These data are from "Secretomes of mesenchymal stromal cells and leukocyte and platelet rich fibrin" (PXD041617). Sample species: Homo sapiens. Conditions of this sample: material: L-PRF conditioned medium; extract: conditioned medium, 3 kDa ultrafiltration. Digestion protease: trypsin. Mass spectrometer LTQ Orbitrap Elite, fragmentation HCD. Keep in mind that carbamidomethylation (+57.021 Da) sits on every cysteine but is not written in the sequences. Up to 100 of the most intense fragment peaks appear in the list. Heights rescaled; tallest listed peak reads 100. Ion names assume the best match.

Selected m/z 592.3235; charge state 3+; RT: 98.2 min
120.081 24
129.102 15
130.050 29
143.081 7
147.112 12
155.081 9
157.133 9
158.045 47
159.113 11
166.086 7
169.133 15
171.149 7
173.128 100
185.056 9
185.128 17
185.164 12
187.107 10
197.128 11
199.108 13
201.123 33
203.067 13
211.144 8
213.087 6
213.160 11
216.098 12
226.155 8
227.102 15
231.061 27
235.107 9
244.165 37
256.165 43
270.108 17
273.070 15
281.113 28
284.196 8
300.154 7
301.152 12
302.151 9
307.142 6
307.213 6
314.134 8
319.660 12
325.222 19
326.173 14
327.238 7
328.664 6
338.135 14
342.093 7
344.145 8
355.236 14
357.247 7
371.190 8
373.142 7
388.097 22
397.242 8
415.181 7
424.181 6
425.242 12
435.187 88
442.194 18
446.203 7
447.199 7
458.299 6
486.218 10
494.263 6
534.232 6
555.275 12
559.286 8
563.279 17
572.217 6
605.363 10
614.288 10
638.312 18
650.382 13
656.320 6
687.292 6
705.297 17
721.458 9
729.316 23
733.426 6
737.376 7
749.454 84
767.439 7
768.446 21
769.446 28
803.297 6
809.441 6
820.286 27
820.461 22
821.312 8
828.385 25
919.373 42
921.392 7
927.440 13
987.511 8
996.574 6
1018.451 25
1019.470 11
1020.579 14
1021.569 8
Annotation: 173.128 -> a_2; 244.165 -> y_2; 201.123 -> b_2; 120.081 -> F immonium; 820.461 -> y_7; 129.102 -> y_1-H2O; 1020.579 -> y_9; 147.112 -> y_1; 605.363 -> y_5; 226.155 -> y_2-H2O; 737.376 -> b_7-H2O; 357.247 -> y_3; 733.426 -> y_6; 458.299 -> y_4
Rank 1: TVPESQLTVSQFTLPK [0.98]
Intensity explained: 19%; Backbone bonds with an ion: 9 of 15; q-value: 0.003; Source protein: Apolipoprotein B-100 (APOB, P04114); Position in protein: 3814-3829; Protein's organism: Homo sapiens; Observed mass: 1773.949 Da; Specificity: one end was not made by the enzyme; Stretches of unproven order: T1-V2, P3-L7, T8-V9